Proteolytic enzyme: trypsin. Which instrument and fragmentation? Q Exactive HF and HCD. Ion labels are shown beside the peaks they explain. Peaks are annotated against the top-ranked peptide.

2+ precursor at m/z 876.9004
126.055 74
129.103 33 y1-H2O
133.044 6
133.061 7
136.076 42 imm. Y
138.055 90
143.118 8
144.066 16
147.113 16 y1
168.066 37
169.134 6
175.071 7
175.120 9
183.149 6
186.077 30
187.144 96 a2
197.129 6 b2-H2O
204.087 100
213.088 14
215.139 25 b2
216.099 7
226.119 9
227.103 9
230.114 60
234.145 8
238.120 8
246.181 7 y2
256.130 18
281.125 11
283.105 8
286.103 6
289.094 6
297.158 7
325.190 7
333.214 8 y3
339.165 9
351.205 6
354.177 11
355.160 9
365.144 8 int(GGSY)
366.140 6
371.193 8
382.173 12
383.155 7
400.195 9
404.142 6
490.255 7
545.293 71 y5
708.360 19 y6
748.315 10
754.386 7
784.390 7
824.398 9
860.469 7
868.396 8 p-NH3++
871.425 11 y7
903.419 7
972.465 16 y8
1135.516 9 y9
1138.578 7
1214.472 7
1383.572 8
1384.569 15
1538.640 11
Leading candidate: TISDGGSYTYYPDSVK - 99%
Modified residues: none | Monoisotopic mass: 1751.7890 Da | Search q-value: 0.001 | Observed mass: 1751.786 Da | Termini: one end was not made by the enzyme | Residues whose order the peaks leave open: T1-I2, S3-S7, P12-D13